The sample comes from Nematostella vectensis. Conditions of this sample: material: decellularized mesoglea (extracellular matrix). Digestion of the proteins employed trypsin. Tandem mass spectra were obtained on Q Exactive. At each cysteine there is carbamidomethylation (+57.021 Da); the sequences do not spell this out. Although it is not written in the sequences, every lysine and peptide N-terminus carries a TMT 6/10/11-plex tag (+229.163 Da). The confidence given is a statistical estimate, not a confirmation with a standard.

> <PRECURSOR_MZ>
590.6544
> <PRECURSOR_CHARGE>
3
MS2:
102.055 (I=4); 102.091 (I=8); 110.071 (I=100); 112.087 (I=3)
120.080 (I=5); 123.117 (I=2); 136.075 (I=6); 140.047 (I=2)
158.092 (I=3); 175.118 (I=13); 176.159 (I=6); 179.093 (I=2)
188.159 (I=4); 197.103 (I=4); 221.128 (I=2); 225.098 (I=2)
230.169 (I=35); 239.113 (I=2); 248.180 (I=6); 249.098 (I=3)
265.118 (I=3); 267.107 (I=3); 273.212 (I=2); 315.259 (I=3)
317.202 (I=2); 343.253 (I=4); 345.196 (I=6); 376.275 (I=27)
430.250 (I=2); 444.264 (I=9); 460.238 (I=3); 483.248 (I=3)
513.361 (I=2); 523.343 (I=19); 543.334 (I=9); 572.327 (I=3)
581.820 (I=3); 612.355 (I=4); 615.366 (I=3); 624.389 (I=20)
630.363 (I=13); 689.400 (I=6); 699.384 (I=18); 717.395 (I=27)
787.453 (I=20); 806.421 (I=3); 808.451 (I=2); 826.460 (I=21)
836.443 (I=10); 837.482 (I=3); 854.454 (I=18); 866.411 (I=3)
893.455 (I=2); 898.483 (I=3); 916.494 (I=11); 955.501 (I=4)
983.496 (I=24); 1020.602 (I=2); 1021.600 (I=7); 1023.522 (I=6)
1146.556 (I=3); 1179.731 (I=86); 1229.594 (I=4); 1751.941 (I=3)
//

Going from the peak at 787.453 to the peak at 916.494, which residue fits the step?
The difference is 129.041, which corresponds to glutamate (E), residue mass 129.043.

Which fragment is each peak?
376.275 -> y1, 523.343 -> y2, 624.389 -> y3, 787.453 -> y4, 916.494 -> y5, 345.196 -> b1, 444.264 -> b2, 543.334 -> b3, 630.363 -> b4, 717.395 -> b5, 854.454 -> b6, 983.496 -> b7, 1146.556 -> b8, 898.483 -> y5-H2O, 612.355 -> b4-H2O, 699.384 -> b5-H2O, 836.443 -> b6-H2O, 483.248 -> b7-H2O++, 1229.594 -> b9-H2O, 317.202 -> a1, 689.400 -> a5, 826.460 -> a6, 955.501 -> a7, 197.103 -> internal SH-CO, 225.098 -> internal SH, 239.113 -> internal HE-CO, 249.098 -> internal HE-H2O, 265.118 -> internal YT, 267.107 -> internal HE, 102.055 -> imm E, 110.071 -> imm H, 120.080 -> imm F, 136.075 -> imm Y, 230.169 -> whole tag

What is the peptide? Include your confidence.
DVVSSHEYTFK, probability 99%

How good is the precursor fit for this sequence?
Expected m/z 590.6540; deviation +0.7 ppm.